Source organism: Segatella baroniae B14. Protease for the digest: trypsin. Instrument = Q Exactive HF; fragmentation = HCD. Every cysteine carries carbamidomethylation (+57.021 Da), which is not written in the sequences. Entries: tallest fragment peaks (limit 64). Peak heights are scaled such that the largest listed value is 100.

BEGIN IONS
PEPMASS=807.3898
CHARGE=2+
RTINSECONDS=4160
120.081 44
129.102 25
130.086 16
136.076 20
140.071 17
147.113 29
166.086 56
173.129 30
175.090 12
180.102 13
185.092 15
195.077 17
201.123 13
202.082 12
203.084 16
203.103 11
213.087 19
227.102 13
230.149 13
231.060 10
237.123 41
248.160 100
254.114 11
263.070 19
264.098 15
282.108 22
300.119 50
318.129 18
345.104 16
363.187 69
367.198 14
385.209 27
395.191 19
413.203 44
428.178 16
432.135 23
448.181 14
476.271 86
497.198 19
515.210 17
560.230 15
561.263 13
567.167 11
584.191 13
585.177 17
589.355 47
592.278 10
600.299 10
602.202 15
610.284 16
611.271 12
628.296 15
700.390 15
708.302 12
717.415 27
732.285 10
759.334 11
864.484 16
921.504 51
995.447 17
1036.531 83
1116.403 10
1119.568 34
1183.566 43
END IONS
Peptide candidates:
- ETSLM(ox)DGFQILDTK | very high
Molecular formula: C69H112N16O26S
Theoretical neutral mass: 1612.7654 Da
Mass error: -0.2 ppm
Matched intensity: 59%
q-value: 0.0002
Source protein: Alpha-glucosidase (susB, D8DXY7)
Location: 74-87
Precursor neutral mass: 1612.765 Da
Fragment assignments: Imm-F = 120.08, y1-H2O = 129.10, y1-NH3 = 130.09, y1 = 147.11, SL-CO internal = 173.13, SL internal = 201.12, a2 = 203.10, b2-H2O = 213.09, y2-H2O = 230.15, y2 = 248.16, M(ox)D internal = 263.07, b3-H2O = 300.12, b3 = 318.13, y3 = 363.19, b4-H2O = 413.20, DGFQ internal = 448.18, y4 = 476.27, y5 = 589.36, y6-NH3 = 700.39, y6 = 717.42, b7-H2O = 732.29, y7 = 864.48, y8 = 921.50, y9 = 1036.53, y10-CH4SO = 1119.57, y10 = 1183.57